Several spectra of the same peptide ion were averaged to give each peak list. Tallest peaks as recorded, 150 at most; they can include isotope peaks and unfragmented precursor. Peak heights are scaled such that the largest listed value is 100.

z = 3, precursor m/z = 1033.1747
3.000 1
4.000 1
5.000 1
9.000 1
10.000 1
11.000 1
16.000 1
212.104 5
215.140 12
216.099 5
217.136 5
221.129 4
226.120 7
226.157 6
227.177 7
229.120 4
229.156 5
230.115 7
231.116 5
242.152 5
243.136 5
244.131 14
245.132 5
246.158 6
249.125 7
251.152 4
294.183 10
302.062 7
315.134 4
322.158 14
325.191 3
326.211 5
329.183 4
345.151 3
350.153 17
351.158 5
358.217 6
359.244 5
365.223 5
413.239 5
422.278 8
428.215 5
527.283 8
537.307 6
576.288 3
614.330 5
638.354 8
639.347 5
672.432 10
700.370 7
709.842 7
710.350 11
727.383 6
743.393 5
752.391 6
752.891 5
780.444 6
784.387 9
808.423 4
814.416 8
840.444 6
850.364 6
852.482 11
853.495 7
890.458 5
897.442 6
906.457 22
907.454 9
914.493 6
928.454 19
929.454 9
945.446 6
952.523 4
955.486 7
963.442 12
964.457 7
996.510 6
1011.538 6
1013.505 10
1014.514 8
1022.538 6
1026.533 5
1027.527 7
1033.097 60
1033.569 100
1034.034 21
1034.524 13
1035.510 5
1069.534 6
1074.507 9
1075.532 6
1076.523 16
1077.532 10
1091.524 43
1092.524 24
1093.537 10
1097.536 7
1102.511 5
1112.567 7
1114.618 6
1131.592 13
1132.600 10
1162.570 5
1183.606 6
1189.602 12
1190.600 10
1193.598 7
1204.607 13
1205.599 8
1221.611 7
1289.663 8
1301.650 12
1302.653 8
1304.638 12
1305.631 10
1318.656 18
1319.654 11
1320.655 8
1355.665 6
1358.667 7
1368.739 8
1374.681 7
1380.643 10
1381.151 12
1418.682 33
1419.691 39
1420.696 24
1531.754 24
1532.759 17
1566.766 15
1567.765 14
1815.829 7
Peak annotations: 216.10 int. TN, 221.13 int. FT-CO, 227.18 int. LL, 229.12 int. LD, 231.12 int. FT-H2O, 244.13 int. DK, 245.13 int. DK M+1, 249.13 int. FT, 251.15 int. HL, 294.18 y2, 322.16 a2, 329.18 int. TNI, 350.15 b2, 351.16 b2 M+1, 422.28 y3, 537.31 y4, 700.37 y5, 709.84 b12++, 710.35 y11++, 814.42 y6, 840.44 y13++, 850.36 b6, 890.46 b15++, 897.44 y15++, 928.45 y7, 929.45 y7 M+1, 945.45 b7-H2O, 963.44 b7, 964.46 b7 M+1, 1074.51 y8-NH3, 1076.52 b8, 1077.53 b8 M+1, 1091.52 y8, 1092.52 y8 M+1, 1093.54 y8 M+2, 1189.60 b9, 1190.60 b9 M+1, 1204.61 y9, 1205.60 y9 M+1, 1301.65 y10-NH3, 1302.65 y10-NH3 M+1, 1304.64 b10, 1305.63 b10 M+1, 1318.66 y10, 1319.65 y10 M+1, 1320.66 y10 M+2, 1374.68 y23++, 1418.68 b12, 1419.69 y11, 1420.70 y11 M+1, 1531.75 b13, 1532.76 b13 M+1, 1566.77 y12, 1567.77 y12 M+1
Peptide call: YWFTDHLLLDGGIFTNIYNNYDKFK (secure, 99%)
Molecular formula: C149H205N33O40
Calculated mass: 3096.5022 Da
Matched intensity: 50%
Bond coverage: 18 of 24
Protein match: Uncharacterized lipoprotein GfcD (gfcD, P75882)
Protein positions: 456-480
Order not shown by the fragments: Y1-W2, F3-H6, F24-K25

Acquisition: Sample species: Escherichia coli. MS/MS fragmentation: HCD.